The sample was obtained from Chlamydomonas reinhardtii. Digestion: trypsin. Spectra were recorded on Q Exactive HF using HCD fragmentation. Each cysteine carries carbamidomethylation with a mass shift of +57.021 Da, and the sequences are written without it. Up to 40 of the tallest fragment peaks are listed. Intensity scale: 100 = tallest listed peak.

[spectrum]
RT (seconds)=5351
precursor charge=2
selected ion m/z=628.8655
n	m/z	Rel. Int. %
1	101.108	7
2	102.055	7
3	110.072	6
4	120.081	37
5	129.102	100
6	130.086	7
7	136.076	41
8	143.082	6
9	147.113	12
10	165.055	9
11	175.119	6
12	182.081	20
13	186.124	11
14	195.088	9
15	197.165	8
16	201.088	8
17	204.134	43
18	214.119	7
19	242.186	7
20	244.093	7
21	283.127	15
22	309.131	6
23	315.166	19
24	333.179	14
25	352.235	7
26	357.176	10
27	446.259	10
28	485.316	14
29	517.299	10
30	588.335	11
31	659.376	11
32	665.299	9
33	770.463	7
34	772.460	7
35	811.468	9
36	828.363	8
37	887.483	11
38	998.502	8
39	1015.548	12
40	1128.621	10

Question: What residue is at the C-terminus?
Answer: Residue: lysine (K).

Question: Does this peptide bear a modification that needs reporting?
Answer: None to report.

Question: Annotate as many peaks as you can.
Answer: 101.108 a1, 102.055 imm(E), 129.102 y1-18, 130.086 y1-17, 147.113 y1, 186.124 y2-18, 204.134 y2, 214.119 internal AAA, 242.186 b2, 315.166 y3-18, 333.179 y3, 352.235 b3-18, 357.176 internal LQD, 446.259 y4, 517.299 y5, 588.335 y6, 659.376 y7, 772.460 y8, 811.468 b8, 887.483 y9, 998.502 y10-17, 1015.548 y10, 1128.621 y11

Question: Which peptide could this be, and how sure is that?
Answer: KLQDLAAALEGK
How sure: 0.99
Lower-ranked matches: nothing close

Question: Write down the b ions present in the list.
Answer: b2 and b8.

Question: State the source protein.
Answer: Uncharacterized protein (CHLRE_03g161550v5, A8IFZ1), residues 401 to 412.

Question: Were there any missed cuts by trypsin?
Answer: 1, after K1.